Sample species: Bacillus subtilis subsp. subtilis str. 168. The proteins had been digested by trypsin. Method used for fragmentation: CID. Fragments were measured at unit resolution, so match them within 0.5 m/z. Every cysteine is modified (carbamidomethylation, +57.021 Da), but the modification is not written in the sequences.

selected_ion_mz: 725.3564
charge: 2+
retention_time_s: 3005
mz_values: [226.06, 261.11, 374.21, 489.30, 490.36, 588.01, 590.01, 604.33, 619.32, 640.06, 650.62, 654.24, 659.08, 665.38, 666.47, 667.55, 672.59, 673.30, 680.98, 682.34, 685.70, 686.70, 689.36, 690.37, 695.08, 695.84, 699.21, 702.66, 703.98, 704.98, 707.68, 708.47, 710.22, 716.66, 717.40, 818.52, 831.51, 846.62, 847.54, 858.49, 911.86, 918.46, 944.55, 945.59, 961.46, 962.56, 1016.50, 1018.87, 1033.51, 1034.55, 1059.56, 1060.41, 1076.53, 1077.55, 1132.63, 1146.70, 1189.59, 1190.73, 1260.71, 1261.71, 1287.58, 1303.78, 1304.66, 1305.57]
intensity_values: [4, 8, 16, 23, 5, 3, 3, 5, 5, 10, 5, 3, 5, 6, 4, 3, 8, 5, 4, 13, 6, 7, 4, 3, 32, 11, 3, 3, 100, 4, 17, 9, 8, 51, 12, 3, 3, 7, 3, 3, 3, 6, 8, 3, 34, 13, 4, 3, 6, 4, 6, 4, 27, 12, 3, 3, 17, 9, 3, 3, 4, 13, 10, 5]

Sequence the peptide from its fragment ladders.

The uncharged mass of the precursor at m/z 725.3564 (2+) is 1448.698 Da.

Beginning at water plus a proton (19.018), read the y ions from the C-terminus:
y2 261.11: +242.09 = a gap that may be E + L/I, or K/Q + N (this step gives no order)
y3 374.21: +113.10 = L/I
y4 489.30: +115.09 = D
y5 604.33: +115.03 = D
y6 717.40: +113.07 = L/I
y7 831.51: +114.11 = N
Taking the last y ion from MH+ leaves 618.20 = a gap of unknown composition

b ions read from the N-terminal end; the starting point is a proton (1.007):
b ion 619.32: +618.31 = a gap of unknown composition
b ion 961.46: +342.14 = a gap that may be R + W (this step gives no order)
b ion 1076.53: +115.07 = D
b ion 1189.59: +113.06 = L/I
b ion 1303.78: +114.19 = N
From the final b ion to the whole peptide (MH+ minus water): 127.91 = K/Q

Combined: [618.31 Da]NLDDLN(K/Q). These steps give only the mass of each gap. Mass does not tell L from I, so L stands for either.

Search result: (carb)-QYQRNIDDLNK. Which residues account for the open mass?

618.31 Da is (carb)-QYQR, whose residues add up to 618.287.
Whole peptide: calculated 1448.701 Da, measured 1448.698.

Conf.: 0.90
Ions assigned: y2 261.11 | y3 374.21 | y4 489.30 | y4 M+1 490.36 | y5 604.33 | b4 619.32 | y10++ 640.06 | p-H2O++ 716.66 | y6 717.40 | a6 818.52 | y7 831.51 | b7-NH3 944.55 | b7-NH3 M+1 945.59 | b7 961.46 | b7 M+1 962.56 | b8-NH3 1059.56 | b8-NH3 M+1 1060.41 | b8 1076.53 | b8 M+1 1077.55 | b9 1189.59 | b9 M+1 1190.73 | y10-H2O 1260.71 | b10 1303.78 | b10 M+1 1304.66